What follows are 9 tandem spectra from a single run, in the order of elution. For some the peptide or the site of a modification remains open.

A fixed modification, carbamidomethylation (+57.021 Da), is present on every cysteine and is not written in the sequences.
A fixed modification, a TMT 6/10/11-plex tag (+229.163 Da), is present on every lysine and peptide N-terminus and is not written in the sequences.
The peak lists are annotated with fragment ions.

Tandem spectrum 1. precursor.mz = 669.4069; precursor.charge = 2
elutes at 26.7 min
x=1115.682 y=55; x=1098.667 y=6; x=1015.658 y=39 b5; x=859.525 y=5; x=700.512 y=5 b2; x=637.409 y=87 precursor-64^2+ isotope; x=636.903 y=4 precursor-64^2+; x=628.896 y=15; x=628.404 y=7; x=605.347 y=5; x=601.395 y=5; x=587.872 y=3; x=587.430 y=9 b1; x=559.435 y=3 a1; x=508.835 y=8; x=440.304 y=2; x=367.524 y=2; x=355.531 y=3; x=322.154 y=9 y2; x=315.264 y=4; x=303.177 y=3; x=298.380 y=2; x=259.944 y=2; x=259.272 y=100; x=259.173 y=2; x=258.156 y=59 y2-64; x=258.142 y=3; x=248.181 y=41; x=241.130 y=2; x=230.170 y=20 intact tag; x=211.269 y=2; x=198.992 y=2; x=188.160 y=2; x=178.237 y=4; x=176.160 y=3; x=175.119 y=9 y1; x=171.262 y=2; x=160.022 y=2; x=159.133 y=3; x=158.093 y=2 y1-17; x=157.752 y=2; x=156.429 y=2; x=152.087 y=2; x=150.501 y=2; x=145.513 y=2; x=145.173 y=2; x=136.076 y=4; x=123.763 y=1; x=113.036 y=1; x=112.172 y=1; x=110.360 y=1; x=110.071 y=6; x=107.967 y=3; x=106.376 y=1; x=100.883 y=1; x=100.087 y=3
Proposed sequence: KLVTDM[Oxidation]R selected as M+1 - 0.40

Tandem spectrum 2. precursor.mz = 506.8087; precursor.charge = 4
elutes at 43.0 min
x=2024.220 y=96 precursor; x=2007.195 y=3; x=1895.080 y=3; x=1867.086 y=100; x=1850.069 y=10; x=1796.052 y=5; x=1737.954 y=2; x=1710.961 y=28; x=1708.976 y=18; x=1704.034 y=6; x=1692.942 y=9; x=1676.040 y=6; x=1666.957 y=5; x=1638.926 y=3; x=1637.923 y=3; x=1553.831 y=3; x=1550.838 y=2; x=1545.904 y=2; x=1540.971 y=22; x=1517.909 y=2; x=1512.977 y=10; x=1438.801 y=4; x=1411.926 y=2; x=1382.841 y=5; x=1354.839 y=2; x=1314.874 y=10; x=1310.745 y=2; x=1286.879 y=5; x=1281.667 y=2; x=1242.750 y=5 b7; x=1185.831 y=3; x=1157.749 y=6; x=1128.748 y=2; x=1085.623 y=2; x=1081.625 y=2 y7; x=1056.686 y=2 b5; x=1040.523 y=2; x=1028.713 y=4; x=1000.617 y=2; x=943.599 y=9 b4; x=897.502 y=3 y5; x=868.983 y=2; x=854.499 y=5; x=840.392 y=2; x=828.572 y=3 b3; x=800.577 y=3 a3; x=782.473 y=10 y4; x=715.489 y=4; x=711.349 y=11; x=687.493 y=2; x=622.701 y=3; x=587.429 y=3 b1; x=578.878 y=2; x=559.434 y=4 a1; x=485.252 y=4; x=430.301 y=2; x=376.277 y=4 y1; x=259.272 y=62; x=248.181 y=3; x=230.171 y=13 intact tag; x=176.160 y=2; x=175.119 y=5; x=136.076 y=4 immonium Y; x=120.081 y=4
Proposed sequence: KLQDLAN[Deamidated]SYRK - 0.90
Protein match: Putative phosphoesterase YjcG (yjcG, O31629)

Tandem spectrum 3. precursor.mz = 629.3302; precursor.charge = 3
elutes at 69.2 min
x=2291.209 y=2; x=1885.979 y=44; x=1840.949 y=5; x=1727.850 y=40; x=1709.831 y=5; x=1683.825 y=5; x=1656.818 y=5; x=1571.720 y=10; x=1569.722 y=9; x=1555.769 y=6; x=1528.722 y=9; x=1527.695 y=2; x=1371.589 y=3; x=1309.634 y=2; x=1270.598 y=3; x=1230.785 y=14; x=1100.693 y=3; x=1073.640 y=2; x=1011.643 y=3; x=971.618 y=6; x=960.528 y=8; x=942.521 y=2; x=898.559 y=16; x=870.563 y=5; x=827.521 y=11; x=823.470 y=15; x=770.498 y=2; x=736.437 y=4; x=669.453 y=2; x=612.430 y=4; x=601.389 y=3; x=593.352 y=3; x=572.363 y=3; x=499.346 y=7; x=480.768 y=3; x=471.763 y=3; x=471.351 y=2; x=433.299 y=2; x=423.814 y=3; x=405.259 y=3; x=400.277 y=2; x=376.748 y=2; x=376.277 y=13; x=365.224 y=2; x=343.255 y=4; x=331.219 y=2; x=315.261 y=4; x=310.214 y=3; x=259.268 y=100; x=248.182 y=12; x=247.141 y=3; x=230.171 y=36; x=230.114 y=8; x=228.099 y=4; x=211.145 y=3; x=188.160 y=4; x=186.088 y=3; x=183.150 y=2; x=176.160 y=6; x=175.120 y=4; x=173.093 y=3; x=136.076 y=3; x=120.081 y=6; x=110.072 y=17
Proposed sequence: unknown

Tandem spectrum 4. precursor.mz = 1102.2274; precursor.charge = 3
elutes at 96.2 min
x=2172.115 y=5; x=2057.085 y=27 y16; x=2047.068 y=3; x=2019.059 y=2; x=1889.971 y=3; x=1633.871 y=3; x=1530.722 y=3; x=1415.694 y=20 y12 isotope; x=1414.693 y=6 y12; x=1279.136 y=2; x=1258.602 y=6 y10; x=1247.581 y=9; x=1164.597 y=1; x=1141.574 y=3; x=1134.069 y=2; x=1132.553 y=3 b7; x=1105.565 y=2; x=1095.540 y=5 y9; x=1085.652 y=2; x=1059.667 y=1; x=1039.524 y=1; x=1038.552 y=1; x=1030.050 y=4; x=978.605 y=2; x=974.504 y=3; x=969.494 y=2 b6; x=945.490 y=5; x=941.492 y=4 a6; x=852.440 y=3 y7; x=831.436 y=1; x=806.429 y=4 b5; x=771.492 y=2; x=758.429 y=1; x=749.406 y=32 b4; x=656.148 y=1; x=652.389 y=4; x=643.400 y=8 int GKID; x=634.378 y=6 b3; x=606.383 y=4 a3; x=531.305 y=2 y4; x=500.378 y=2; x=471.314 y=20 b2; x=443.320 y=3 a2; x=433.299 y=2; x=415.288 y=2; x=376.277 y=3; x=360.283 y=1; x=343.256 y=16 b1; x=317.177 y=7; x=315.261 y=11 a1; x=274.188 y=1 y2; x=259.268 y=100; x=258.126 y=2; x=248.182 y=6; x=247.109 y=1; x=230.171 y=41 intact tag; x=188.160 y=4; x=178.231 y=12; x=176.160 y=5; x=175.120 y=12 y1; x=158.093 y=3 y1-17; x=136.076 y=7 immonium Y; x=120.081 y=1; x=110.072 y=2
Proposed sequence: LQYN[Deamidated]GYYNGKIDGVYGWGTYWAVR selected as M+2 - 0.90
Protein match: Spore cortex-lytic enzyme (sleB, P50739)

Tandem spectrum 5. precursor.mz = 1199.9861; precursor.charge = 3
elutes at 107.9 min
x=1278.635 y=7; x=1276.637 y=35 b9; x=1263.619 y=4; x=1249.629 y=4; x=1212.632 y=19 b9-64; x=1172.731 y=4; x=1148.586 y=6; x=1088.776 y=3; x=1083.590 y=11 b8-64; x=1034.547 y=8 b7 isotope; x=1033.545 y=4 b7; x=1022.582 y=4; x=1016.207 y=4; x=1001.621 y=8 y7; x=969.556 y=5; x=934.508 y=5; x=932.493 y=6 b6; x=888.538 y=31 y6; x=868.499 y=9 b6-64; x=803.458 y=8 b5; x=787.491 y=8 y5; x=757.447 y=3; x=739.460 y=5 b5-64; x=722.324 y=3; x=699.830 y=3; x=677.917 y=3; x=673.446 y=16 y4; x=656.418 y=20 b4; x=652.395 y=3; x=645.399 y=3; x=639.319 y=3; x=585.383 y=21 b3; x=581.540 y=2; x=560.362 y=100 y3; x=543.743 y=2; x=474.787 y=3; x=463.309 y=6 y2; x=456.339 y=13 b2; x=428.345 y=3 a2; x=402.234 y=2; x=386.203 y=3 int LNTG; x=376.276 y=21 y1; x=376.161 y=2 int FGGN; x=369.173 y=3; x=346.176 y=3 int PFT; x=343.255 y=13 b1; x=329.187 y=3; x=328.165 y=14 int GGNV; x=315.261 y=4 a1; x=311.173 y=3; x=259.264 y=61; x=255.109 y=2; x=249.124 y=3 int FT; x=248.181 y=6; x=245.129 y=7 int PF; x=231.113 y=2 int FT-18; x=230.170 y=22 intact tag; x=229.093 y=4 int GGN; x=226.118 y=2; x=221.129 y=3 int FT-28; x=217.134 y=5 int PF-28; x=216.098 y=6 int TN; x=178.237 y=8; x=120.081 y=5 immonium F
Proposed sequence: IIEAM[Oxidation]ETNEPFTFGGNVLNTGLITNLPSK selected as M+3 - 0.90
Protein match: Alpha-galactosidase (melA, O34645)

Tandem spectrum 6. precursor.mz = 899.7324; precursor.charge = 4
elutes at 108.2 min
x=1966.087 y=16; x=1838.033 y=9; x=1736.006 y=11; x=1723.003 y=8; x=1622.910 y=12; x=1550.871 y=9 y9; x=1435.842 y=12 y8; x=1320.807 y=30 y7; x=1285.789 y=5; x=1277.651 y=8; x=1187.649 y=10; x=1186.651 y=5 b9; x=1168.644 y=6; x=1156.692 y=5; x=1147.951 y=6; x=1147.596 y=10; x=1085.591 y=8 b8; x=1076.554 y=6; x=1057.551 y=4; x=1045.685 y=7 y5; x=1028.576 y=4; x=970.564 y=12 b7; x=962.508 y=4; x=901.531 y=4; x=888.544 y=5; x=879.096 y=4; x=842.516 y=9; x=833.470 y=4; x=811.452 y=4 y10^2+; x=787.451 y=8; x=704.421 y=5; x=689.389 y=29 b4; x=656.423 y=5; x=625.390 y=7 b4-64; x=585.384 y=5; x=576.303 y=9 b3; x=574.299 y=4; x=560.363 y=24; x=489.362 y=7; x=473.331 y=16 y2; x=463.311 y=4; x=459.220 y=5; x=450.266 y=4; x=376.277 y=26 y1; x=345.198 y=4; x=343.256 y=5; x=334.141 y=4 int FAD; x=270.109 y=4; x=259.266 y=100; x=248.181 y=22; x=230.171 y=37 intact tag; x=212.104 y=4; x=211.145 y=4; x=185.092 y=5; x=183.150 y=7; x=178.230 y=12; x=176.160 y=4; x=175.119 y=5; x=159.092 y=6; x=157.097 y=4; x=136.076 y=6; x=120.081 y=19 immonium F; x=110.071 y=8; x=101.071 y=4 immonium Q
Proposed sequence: AQM[Oxidation]LPLADTFADIGATIADN[Deamidated]FQTNKPK - 0.90
Protein match: Phosphopentomutase (drm, P46353)

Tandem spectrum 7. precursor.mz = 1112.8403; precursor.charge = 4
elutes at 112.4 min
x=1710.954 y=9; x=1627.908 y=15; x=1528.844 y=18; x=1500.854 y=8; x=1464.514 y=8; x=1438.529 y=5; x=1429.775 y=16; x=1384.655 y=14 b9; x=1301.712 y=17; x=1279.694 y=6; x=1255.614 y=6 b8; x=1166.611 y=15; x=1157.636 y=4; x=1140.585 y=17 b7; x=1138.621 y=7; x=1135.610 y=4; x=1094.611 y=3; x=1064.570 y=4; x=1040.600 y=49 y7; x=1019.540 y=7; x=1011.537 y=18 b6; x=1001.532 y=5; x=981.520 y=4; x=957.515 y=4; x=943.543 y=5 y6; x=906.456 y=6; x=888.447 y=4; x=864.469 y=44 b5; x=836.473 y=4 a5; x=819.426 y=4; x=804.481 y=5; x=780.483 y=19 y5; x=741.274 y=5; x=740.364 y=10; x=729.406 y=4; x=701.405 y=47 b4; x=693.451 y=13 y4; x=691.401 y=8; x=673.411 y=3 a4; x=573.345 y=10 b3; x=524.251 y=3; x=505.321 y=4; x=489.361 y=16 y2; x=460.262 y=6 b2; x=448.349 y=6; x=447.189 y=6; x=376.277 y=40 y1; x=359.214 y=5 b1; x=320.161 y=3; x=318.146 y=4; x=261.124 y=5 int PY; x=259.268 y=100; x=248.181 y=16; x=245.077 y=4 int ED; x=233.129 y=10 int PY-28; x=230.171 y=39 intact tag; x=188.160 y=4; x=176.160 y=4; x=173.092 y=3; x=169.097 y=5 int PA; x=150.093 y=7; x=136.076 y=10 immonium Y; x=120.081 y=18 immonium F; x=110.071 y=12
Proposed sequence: ETLQYFEDEILPAFSISRPGGPVFNQQLPYSGFIK selected as M+2 - 0.50; else ETLQYFEDEILPAFSISRPGGPVFN[Deamidated]QQLPYSGFIK selected as M+1 - 0.25; else ETLQYFEDEILPAFSISRPGGPVFNQ[Deamidated]QLPYSGFIK selected as M+1 - 0.05; else ETLQYFEDEILPAFSISRPGGPVFNQQ[Deamidated]LPYSGFIK selected as M+1 - 0.05
The 1 Da shift has two readings: isotope or deamidation.
Protein match: Putative sporulation hydrolase CotR (cotR, O06996)

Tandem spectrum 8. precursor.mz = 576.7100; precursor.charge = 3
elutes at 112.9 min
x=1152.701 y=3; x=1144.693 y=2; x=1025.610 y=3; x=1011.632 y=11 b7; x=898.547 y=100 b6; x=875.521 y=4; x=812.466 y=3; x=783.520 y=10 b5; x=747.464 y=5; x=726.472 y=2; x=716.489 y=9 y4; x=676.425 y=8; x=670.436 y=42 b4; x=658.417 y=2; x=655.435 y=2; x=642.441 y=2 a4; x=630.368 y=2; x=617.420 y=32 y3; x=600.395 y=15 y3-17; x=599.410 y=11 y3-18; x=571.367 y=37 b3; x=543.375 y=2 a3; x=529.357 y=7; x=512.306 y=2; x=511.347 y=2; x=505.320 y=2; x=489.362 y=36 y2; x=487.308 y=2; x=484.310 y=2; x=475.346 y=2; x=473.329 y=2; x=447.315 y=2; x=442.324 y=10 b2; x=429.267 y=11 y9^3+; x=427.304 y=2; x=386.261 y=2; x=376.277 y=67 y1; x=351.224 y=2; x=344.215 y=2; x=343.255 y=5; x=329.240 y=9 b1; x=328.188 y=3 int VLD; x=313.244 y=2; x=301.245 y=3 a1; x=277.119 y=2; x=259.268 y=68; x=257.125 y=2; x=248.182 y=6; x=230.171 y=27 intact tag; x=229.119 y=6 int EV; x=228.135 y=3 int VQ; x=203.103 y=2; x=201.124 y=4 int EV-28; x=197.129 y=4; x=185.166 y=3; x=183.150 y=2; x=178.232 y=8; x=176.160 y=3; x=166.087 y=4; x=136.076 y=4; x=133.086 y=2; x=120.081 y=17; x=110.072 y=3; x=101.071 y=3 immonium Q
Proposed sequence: VLEVLDLVQLK selected as M+1 - 0.99
Protein match: Cell division ATP-binding protein FtsE (ftsE, O34814)

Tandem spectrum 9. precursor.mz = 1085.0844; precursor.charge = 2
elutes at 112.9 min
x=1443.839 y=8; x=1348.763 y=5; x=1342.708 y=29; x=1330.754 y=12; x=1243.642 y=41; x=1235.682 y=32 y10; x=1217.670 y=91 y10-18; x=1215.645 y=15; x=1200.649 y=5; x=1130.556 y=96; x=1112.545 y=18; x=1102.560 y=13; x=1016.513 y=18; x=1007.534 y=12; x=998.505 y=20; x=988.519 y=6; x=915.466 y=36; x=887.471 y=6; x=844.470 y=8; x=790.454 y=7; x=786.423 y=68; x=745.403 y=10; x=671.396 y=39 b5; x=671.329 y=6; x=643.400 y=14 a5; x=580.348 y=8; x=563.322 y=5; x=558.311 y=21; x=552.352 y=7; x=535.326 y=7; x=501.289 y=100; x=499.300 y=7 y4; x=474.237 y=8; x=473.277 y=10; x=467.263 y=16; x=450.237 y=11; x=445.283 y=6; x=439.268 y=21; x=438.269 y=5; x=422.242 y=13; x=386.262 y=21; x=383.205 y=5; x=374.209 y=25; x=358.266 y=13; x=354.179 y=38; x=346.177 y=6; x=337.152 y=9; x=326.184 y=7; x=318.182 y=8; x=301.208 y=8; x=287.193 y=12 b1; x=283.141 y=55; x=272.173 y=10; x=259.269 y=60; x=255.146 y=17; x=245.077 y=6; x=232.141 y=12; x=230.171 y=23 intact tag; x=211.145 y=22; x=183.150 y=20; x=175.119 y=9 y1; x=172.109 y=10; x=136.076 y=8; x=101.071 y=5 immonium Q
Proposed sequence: GAALEFDFTDLFIPQVR selected as M+1 - 0.40

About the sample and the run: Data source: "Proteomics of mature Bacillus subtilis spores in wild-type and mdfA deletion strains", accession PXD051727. The sample was sourced from Bacillus subtilis PY79. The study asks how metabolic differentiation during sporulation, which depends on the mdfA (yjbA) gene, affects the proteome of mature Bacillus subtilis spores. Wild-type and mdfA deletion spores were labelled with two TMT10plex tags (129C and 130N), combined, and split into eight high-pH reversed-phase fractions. Sample conditions: strain: PY79; material: mature spores; extract: high pH reversed-phase peptide fraction; fraction: 6. enzyme=trypsin. Note that the instrument was Orbitrap Fusion.